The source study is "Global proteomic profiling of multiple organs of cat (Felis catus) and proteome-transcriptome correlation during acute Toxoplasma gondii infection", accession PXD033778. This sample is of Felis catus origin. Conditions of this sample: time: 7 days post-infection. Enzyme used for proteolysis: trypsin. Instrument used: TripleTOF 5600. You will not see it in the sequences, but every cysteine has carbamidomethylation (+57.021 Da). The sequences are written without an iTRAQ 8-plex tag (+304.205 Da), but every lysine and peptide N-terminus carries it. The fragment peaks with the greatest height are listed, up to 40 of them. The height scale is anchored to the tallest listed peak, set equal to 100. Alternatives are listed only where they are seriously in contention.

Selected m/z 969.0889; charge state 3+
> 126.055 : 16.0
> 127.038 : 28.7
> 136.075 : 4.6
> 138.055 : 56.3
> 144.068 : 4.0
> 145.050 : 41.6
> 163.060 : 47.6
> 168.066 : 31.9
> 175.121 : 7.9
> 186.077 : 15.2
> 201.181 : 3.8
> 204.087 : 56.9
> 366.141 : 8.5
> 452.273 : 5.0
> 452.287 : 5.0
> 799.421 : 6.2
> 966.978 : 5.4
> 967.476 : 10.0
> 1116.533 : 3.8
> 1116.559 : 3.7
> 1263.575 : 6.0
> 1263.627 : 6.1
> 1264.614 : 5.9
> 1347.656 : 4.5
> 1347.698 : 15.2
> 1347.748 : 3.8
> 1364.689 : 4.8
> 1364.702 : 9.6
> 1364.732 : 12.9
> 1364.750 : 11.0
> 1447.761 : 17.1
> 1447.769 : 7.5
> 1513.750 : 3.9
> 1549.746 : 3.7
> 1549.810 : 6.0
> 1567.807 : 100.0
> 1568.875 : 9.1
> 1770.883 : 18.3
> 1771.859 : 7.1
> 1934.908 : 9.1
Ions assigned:
1567.807  Y1
204.087  HexNAc oxonium
138.055  HexNAc fragment oxonium
168.066  HexNAc-2H2O oxonium
1770.883  Y2
186.077  HexNAc-H2O oxonium
1364.732  Y0
967.476  Y3++ isotope
366.141  HexHexNAc oxonium
175.121  y1
799.421  y7
966.978  Y3++
452.287  b1
144.068  HexNAc fragment oxonium
Candidates, best first:
1) FN(+1540.53)GSVSFFR (prob. 0.90)
Monoisotopic mass: 2904.2477 Da | Backbone bonds with an ion: 3 of 8 | Protein: Fibrinogen C-terminal domain-containing protein (MFAP4, A0ABI8A1L0) | Position in protein: 86-94 | Precursor neutral mass: 2904.245 Da